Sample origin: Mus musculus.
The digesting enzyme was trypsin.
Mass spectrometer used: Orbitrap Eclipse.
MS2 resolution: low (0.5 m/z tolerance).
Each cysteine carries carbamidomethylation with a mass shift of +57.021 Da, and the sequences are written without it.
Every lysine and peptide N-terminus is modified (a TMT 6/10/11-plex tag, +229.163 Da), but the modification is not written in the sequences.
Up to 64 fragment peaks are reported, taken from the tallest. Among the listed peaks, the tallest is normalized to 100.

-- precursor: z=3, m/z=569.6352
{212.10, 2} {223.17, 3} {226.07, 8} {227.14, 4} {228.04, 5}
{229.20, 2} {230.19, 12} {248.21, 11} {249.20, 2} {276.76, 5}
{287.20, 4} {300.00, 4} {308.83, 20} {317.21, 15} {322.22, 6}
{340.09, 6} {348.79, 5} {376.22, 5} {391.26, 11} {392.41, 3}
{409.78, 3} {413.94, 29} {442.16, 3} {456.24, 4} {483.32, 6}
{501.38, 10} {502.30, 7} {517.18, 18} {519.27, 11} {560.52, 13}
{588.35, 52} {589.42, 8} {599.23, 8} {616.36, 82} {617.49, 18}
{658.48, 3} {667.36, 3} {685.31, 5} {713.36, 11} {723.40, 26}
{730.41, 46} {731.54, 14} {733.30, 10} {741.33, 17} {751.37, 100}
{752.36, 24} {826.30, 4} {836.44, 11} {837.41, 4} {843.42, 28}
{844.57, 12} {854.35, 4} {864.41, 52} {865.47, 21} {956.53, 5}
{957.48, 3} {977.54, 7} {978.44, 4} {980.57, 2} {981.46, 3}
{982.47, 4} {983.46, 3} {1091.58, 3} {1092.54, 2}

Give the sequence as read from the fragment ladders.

In neutral form, the 3+ precursor at m/z 569.6352 has a mass of 1705.884 Da.

Series: y; read from: C-terminus; start: water plus a proton (19.018):
y 391.26: +372.24 = maybe W + W
y 519.27: +128.01 = Q
y 616.36: +97.09 = P
y 730.41: +114.05 = N
y 843.42: +113.01 = L/I
y 956.53: +113.11 = L/I
What remains between the final y ion and the whole peptide (MH+)? 750.36 = an unassigned stretch

From a start of one proton (1.007), the b ions read from the N-terminal end:
b1 317.21: +316.20 = S with the terminal +229.16
b3 501.38: +184.17 = a gap that may be A + L/I, or P + S (this step gives no order)
b4 588.35: +86.97 = S
b5 751.37: +163.02 = Y
b6 864.41: +113.04 = L/I
b7 977.54: +113.13 = L/I
b8 1091.58: +114.04 = N

Partial sequence: S{184.17}SYLLNPQ{372.24}. L is written for L/I.

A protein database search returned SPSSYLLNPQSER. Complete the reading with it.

184.17: PS, 184.085 by calculation
372.24: SER, 372.176 by calculation
Total: 1705.884 Da calculated, 1705.884 Da from the precursor.

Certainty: near certain
Fragment matches: b5 = 751.37, y5 = 616.36, b4 = 588.35, b6 = 864.41, y6 = 730.41, y7 = 843.42, a5 = 723.40, b5 13C = 752.36, b6 13C = 865.47, y5^2 = 308.83, y5 13C = 617.49, b1 = 317.21, y6 13C = 731.54, y9^2 = 560.52, y7 13C = 844.57, y3 = 391.26, y6-NH3 = 713.36, y4 = 519.27, b3 = 501.38, b5-H2O = 733.30, b4 13C = 589.42, b7 = 977.54, b3-H2O = 483.32, y8 = 956.53, b7 13C = 978.44, y2-NH3 = 287.20, b8 = 1091.58, y3 13C = 392.41, y8 13C = 957.48, b8 13C = 1092.54